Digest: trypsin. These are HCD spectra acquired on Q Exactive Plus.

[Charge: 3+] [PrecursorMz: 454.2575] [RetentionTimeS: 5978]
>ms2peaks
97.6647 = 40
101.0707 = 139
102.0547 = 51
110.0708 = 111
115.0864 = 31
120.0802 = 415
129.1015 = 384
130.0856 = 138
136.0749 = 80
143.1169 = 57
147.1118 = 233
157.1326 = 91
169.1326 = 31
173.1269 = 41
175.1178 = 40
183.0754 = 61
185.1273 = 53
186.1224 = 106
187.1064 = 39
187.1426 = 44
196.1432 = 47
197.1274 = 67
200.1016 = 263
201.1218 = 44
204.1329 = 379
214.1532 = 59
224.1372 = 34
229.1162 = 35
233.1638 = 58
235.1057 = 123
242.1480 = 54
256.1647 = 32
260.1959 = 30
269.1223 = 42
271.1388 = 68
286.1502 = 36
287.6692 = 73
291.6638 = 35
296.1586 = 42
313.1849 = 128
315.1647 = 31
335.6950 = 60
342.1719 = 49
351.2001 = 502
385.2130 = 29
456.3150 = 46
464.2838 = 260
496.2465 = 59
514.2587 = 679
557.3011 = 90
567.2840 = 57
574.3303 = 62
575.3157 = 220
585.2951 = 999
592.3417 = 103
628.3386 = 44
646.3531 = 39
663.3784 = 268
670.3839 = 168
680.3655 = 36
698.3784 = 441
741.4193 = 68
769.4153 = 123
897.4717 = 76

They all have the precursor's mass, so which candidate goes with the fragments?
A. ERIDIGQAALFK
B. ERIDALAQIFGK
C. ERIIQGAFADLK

The answer is B.

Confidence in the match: 99%
Assignments: 101.0707: immonium Q | 102.0547: a1 | 120.0802: immonium F | 129.1015: y1-H2O | 130.0856: y1-NH3 | 147.1118: y1 | 157.1326: int AL-CO | 185.1273: int AL | 186.1224: y2-H2O | 187.1064: y2-NH3 | 200.1016: int AQ | 201.1218: int ID-CO | 204.1329: y2 | 214.1532: int QI-CO | 229.1162: int ID | 242.1480: int QI | 256.1647: int ALA | 269.1223: b2-NH3 | 286.1502: b2 | 313.1849: int LAQ | 351.2001: y3 | 385.2130: b7^2 | 464.2838: y4 | 496.2465: b4-H2O | 514.2587: b4 | 557.3011: a5 | 567.2840: b5-H2O | 575.3157: y5-NH3 | 585.2951: b5 | 592.3417: y5 | 646.3531: y6-NH3 | 663.3784: y6 | 670.3839: a6 | 680.3655: b6-H2O | 698.3784: b6 | 741.4193: a7 | 769.4153: b7 | 897.4717: b8